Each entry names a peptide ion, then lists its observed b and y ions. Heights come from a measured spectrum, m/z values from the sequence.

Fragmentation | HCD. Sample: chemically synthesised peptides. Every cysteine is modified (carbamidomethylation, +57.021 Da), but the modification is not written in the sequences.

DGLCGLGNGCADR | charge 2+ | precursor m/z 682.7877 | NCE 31
173.056 10 b2
175.119 42 y1
286.140 31 b3
290.146 7 y2
361.183 9 y3
431.695 1 y8^2+
446.170 13 b4
460.206 3 y9^2+
503.192 15 b5
521.214 5 y4
540.221 15 y10^2+
578.235 22 y5
596.763 2 y11^2+
616.276 5 b6
673.297 2 b7
692.278 23 y6
749.299 100 y7
787.340 1 b8
862.384 14 y8
919.405 74 y9
1075.430 1 b11
1079.436 35 y10
1192.520 2 y11

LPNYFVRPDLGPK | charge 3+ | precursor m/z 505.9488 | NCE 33
147.113 12 y1
211.144 9 b2
244.166 53 y2
301.187 26 y3
391.730 4 y7^2+
414.271 70 y4
514.798 25 y9^2+
551.788 3 b9^2+
596.330 45 y10^2+
608.330 4 b10^2+
626.351 15 y6
653.351 100 y11^2+
701.878 85 y12^2+
782.452 11 y7
881.520 27 y8
1028.589 24 y9
1191.652 12 y10
1305.695 10 y11

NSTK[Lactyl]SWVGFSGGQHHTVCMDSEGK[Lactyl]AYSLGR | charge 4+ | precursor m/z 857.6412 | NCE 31
175.119 27 y1
202.082 18 b2
232.140 28 y2
303.130 1 b3
345.224 9 y3
432.257 41 y4
433.740 6 y7^2+
526.772 3 y9^2+
570.288 15 y10^2+
595.276 3 b16^3+
595.320 73 y5
628.286 3 y16^3+
628.299 11 b17^3+
640.799 5 b12^2+
666.357 100 y6
725.323 16 b19^3+
866.473 3 y7
875.426 2 b7
921.403 5 b24^3+
923.495 30 y8
941.945 1 b17^2+
1010.454 3 y17^2+
1042.478 3 y27^3+
1052.537 12 y9
1079.516 1 b9
1139.569 5 y10
1223.569 1 b11
1248.555 2 y22^2+
1254.596 6 y11
1277.066 2 y23^2+
1385.637 4 y12
1542.167 3 b27^2+
1657.254 1 y29^2+

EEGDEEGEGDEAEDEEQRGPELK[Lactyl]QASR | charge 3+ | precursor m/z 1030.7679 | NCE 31
175.119 11 y1
259.092 22 b2
262.151 1 y2
316.114 5 b3
333.188 4 y3
431.141 7 b4
461.247 7 y4
500.775 8 y8^2+
560.183 8 b5
607.336 8 y10^2+
661.363 3 y5
671.365 22 y11^2+
689.226 5 b6
735.887 4 y12^2+
774.447 2 y6
800.408 19 y13^2+
857.921 10 y14^2+
875.290 6 b8
922.443 19 y15^2+
957.961 20 y16^2+
1000.542 2 y8
1022.483 43 y17^2+
1047.339 2 b10
1057.564 9 y9
1079.996 10 y18^2+
1108.507 54 y19^2+
1173.028 10 y20^2+
1201.539 100 y21^2+
1266.060 60 y22^2+
1330.581 12 y23^2+
1388.095 11 y24^2+
1416.606 20 y25^2+

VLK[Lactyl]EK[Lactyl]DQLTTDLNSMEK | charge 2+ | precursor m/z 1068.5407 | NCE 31
147.113 32 y1
213.160 20 b2
276.155 22 y2
407.196 32 y3
413.276 100 b3
494.228 42 y4
542.318 23 b4
608.271 43 y5
708.367 8 b11^2+
721.355 20 y6
742.435 28 b5
797.885 3 y13^2+
836.382 29 y7
857.461 23 b6
862.406 5 y14^2+
865.446 4 b14^2+
937.430 61 y8
962.464 21 y15^2+
985.520 23 b7
995.488 25 b16^2+
1038.477 94 y9
1098.604 25 b8
1151.561 52 y10
1279.620 29 y11
1394.647 55 y12
1415.726 1 b11
1594.763 11 y13
1723.805 33 y14

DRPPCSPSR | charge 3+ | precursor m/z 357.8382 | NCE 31
175.119 52 y1
180.106 18 y3^2+
223.622 3 y4^2+
233.624 5 b4^2+
262.151 15 y2
272.135 40 b2
313.639 2 b5^2+
352.163 7 y6^2+
359.204 90 y3
369.188 99 b3
400.690 5 y7^2+
446.236 100 y4
478.740 1 y8^2+
606.266 12 y5
626.271 15 b5
703.319 1 y6
713.304 7 b6
800.372 1 y7

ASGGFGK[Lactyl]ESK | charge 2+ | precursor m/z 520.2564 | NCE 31
147.113 66 y1
159.076 71 b2
216.098 17 b3
234.145 26 y2
273.119 14 b4
363.187 27 y3
384.200 23 y6^2+
403.688 2 b8^2+
412.711 14 y7^2+
420.188 11 b5
441.222 8 y8^2+
484.738 14 y9^2+
563.304 9 y4
620.325 98 y5
677.325 3 b7
767.393 49 y6
824.415 38 y7
881.436 100 y8
968.468 24 y9

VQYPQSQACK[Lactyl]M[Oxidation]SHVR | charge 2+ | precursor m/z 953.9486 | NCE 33
175.119 25 y1
228.134 100 b2
274.187 11 y2
391.198 19 b3
411.246 12 y3
498.278 17 y4
645.314 13 y5
845.430 7 y6
1062.467 25 b9

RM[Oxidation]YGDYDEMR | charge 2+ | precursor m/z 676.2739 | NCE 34
175.119 100 y1
435.202 5 y3
550.229 6 y4
713.292 11 y5
885.341 12 y7
1046.388 13 b8
1048.404 12 y8